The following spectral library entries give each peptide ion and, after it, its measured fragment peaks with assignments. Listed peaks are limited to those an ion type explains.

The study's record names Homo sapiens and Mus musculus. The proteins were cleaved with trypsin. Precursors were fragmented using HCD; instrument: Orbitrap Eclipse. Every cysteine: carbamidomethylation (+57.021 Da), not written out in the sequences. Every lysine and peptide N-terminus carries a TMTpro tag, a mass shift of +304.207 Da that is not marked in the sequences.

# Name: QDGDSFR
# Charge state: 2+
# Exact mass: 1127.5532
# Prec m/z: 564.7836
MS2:
120.080/16 = immonium F|158.092/13 = y1-NH3|175.119/40 = y1|207.113/13 = int. SF-CO|235.107/4 = int. SF|305.160/8 = y2-NH3|305.214/8 = cleaved tag|322.187/8 = y2|375.115/4 = int. DGDS|391.208/4 = y3-H2O
392.193/4 = y3-NH3|409.219/100 = y3|433.273/10 = b1|507.219/4 = y4-NH3|548.300/14 = b2|581.268/82 = y5|605.321/4 = b3|679.268/6 = y6-NH3|696.293/6 = y6|720.348/32 = b4
789.369/5 = b5-H2O|807.380/18 = b5
Confidence: 0.99

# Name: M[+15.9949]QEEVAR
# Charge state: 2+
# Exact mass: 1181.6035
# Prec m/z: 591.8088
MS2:
158.092/6 = y1-NH3|175.119/30 = y1|229.129/8 = y2-NH3|246.156/4 = y2|345.225/17 = y3|474.267/15 = y4|516.310/5 = b2-CH4SO|559.810/100 = precursor-CH4SO 2+|603.309/4 = y5|645.352/9 = b3-CH4SO
714.341/6 = y6-NH3|731.368/10 = y6|774.394/22 = b4-CH4SO|838.392/7 = b4|873.464/5 = b5-CH4SO
Confidence: 0.99

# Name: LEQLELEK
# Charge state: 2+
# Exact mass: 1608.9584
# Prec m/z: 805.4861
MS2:
243.134/10 = int. LE|305.215/67 = cleaved tag|353.182/10 = int. EQL-H2O|371.193/11 = int. EQL|390.304/41 = a1|418.299/67 = b1|451.320/77 = y1|519.346/11 = a2|547.341/77 = b2|562.353/8 = y2-H2O
580.363/38 = y2|647.404/18 = a3|675.399/100 = b3|693.446/45 = y3|760.488/23 = a4|788.483/49 = b4|822.489/33 = y4|889.531/11 = a5|917.525/85 = b5|935.573/23 = y5
1030.609/37 = b6|1063.629/14 = y6|1159.651/33 = b7|1192.671/14 = y7
Confidence: 0.99